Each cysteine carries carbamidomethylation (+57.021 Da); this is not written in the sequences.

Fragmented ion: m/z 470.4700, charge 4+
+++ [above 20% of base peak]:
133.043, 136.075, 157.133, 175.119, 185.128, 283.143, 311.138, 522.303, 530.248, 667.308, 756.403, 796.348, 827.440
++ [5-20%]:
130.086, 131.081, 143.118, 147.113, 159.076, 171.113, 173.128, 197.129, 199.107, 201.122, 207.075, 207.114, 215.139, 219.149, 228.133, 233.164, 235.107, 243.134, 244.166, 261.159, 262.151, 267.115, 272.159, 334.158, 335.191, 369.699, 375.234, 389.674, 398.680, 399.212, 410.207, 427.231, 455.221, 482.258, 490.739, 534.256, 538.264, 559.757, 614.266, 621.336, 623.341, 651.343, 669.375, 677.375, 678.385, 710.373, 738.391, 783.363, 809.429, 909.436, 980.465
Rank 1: YFVQLCSALEHMHSR via the M+1 peak [80%]; or YFVQ(+0.98)LCSALEHMHSR [10%]
The extra dalton could be deamidation or an isotope peak.
Source protein: Serine/threonine-protein kinase Nek7 (NEK7, Q8TDX7)
Precursor neutral mass: 1877.851 Da (M+1 peak)
Matched peaks (top candidate): 131.081 is int. SA-28, 133.043 is imm(C(cam)), 136.075 is imm(Y), 157.133 is int. AL-28, 159.076 is int. SA, 175.119 is y1, 185.128 is int. AL, 215.139 is int. LE-28, 228.133 is int. VQ, 243.134 is int. LE, 262.151 is y2, 272.159 is int. SAL, 283.143 is a2, 311.138 is b2, 334.158 is y5^2, 389.674 is y6-18^2, 398.680 is y6^2, 399.212 is y3, 410.207 is b3, 455.221 is y7^2, 490.739 is y8^2, 530.248 is y4, 534.256 is y9^2, 538.264 is b4, 614.266 is y10^2, 651.343 is b5, 667.308 is y5, 796.348 is y6, 909.436 is y7, 980.465 is y8

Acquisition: organism=Homo sapiens. Experimental condition: strain: OVISE; material: cultured cells; genotype: ARID1A mutant with tet-inducible wild-type ARID1A; treatment: doxycycline (ARID1A induction); dose: 1 µg/ml; time: 96 h; medium: RPMI 1640 with 10% fetal calf serum. Proteins were cut into peptides with trypsin. Acquired with HCD fragmentation.